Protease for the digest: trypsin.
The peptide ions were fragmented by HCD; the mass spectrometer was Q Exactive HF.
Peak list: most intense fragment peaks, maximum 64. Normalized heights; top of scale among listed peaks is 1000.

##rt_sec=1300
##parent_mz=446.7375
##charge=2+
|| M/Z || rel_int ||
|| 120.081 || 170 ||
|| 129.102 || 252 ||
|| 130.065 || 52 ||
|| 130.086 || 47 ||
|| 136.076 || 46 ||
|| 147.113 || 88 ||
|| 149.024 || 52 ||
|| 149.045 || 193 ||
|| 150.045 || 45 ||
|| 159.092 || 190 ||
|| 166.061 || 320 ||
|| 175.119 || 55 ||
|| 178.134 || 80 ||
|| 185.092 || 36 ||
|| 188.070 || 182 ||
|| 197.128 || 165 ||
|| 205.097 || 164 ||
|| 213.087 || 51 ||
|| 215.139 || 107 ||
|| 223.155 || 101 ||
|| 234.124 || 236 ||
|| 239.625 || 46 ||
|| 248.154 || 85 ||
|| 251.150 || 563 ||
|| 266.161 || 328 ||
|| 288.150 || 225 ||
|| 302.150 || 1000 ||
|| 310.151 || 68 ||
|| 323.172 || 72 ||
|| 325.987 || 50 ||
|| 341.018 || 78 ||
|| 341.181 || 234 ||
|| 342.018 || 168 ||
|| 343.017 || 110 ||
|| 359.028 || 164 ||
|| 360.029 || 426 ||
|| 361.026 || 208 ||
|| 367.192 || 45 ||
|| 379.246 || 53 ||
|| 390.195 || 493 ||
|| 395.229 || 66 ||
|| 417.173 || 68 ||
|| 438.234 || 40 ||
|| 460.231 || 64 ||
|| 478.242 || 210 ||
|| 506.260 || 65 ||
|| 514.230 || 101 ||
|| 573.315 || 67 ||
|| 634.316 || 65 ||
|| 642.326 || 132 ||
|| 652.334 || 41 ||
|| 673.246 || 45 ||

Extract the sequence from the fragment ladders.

Charge 2+ and m/z 446.7375 put the neutral mass of the precursor at 891.460 Da.

Beginning at water plus a proton (19.018), read the y ions from the C-terminus:
y1 205.097: +186.079 = W
y2 302.150: +97.053 = P
y3 417.173: +115.023 = D
y4 514.230: +97.057 = P
y5 642.326: +128.096 = K
MH+ minus the last y ion: 250.14 = a gap (could be H + L/I, in either order)

b series, read from the N-terminus, beginning at a proton (1.007):
b2 251.150: +250.143 = a gap (could be H + L/I, in either order)
b3 379.246: +128.096 = K

That gives (250.143 Da)KPDPW; these steps do not settle the rest.

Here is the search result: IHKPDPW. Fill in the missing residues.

- IH: calculated 250.143, observed 250.143
Whole peptide: calculated 891.460 Da, measured 891.460.

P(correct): 0.99
Peak annotations: 159.092 -> W immonium; 205.097 -> y1; 223.155 -> a2; 251.150 -> b2; 302.150 -> y2; 341.181 -> int KPD; 379.246 -> b3; 390.195 -> y6^2; 417.173 -> y3; 438.234 -> int KPDP; 478.242 -> int HKPD; 514.230 -> y4; 573.315 -> b5-H2O; 642.326 -> y5